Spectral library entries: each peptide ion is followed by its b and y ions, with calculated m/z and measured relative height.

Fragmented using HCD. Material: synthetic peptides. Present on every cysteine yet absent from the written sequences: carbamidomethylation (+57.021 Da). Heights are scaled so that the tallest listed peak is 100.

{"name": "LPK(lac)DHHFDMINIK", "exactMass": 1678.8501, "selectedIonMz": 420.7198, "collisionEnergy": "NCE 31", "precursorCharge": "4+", "mz_values": [147.113,211.144,244.166,260.197,374.240,400.706,440.733,474.240,487.324,509.263,522.929,526.287,531.754,577.792,597.274,710.838,733.391,880.460], "intensity_values": [49,4,3,13,29,10,2,8,13,3,33,6,100,12,10,3,6,4], "annotation": ["y1","b2","y4^2+","y2","y3","b6^2+","y7^2+","b7^2+","y4","y8^2+","y12^3+","b4","b8^2+","y9^2+","b9^2+","b11^2+","y6","y7"]}

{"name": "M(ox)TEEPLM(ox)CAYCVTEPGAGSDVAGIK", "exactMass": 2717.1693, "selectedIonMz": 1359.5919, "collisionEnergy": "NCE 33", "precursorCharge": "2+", "mz_values": [147.113,249.090,317.218,378.133,388.255,487.324,507.176,602.351,746.404,874.463,971.516,1100.558,1201.606,1300.674], "intensity_values": [4,15,13,8,18,17,7,7,13,4,100,6,15,8], "annotation": ["y1","b2","y3","b3","y4","y5","b4","y6","y8","y10","y11","y12","y13","y14"]}

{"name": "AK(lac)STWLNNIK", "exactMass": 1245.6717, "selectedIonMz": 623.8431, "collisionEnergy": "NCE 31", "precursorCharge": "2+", "mz_values": [147.113,260.197,272.160,359.193,374.240,444.751,488.283,494.248,588.325,601.367,787.446,873.446,888.494,975.526,1175.642], "intensity_values": [88,8,100,22,11,3,27,10,3,14,23,8,19,80,1], "annotation": ["y1","y2","b2","b3","y3","y7^2+","y4","b8^2+","y9^2+","y5","y6","b7","y7","y8","y9"]}

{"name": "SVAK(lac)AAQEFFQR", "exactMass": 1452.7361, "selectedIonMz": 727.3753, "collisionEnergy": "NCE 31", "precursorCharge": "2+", "mz_values": [175.119,187.108,258.145,303.178,429.222,450.246,458.261,463.230,529.298,576.290,597.314,598.807,600.335,634.325,640.320,854.416,857.436,925.453,996.490,1004.505,1196.606,1267.643,1279.632], "intensity_values": [86,93,22,13,10,24,17,4,11,8,34,5,2,13,10,26,6,76,100,1,23,19,1], "annotation": ["y1","b2","b3","y2","b8^2+","y3","b4","y7^2+","b5","b10^2+","y4","y9^2+","b6","y10^2+","b11^2+","y6","b8","y7","y8","b9","y9","y10","b11"]}

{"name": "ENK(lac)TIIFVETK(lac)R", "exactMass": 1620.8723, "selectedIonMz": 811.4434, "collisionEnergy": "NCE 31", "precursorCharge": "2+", "mz_values": [175.119,244.093,375.235,444.209,476.283,539.319,545.257,605.325,658.341,704.394,771.425,851.462,964.546,1077.630,1178.678,1378.794], "intensity_values": [63,7,6,32,20,1,13,38,1,48,1,99,100,45,59,2], "annotation": ["y1","b2","y2","b3","y3","y8^2+","b4","y4","b5","y5","b6","y6","y7","y8","y9","y10"]}

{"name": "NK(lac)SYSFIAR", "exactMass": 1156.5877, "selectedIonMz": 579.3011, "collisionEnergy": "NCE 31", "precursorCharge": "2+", "mz_values": [175.119,246.156,253.658,315.166,359.240,400.185,402.198,422.222,492.245,506.309,522.280,565.262,593.341,756.404,843.436,1043.552], "intensity_values": [15,13,1,51,7,1,6,1,1,8,8,1,24,32,100,2], "annotation": ["y1","y2","y4^2+","b2","y3","b6^2+","b3","y7^2+","b8^2+","y4","y8^2+","b4","y5","y6","y7","y8"]}

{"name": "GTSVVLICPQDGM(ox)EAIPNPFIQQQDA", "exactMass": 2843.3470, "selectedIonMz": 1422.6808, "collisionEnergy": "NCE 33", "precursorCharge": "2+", "mz_values": [159.076,205.082,333.140,345.177,444.245,461.199,557.329,589.258,670.413,702.342,849.410,946.463,1157.559,1270.643], "intensity_values": [3,11,18,14,13,9,20,57,9,10,4,86,100,11], "annotation": ["b2","y2","y3","b4","b5","y4","b6","y5","b7","y6","y7","y8","y10","y11"]}

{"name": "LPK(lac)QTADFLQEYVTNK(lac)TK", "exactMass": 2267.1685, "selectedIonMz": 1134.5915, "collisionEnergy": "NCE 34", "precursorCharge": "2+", "mz_values": [147.113,211.144,248.160,411.260,448.277,539.319,562.320,663.367,711.404,762.436,925.499,973.499,1054.542,1182.600,1295.684,1442.753,1557.780,1605.816,1729.864], "intensity_values": [21,14,22,49,15,23,16,100,17,14,25,31,20,25,20,14,20,92,16], "annotation": ["y1","b2","y2","b3","y3","b4","y4","y5","b6","y6","y7","b8","y8","y9","y10","y11","y12","b13","y14"]}

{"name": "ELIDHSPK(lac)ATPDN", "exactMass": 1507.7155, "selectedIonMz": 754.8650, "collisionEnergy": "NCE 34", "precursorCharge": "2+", "mz_values": [133.061,243.134,248.088,345.140,446.188,471.245,496.756,532.275,608.304,631.325,695.336,792.389,814.394,992.505,1063.542,1164.589,1266.596,1376.669], "intensity_values": [6,6,21,100,16,1,2,1,12,2,42,3,1,12,16,14,1,1], "annotation": ["y1","b2","y2","y3","y4","b4","b8^2+","b9^2+","b5","b11^2+","b6","b7","y7","b8","b9","b10","y11","b12"]}

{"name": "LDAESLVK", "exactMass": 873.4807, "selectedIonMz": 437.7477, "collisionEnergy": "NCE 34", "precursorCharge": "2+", "mz_values": [147.113,229.118,246.181,300.155,359.265,446.297,516.230,575.340,646.377,761.404], "intensity_values": [67,56,51,5,14,43,16,18,85,100], "annotation": ["y1","b2","y2","b3","y3","y4","b5","y5","y6","y7"]}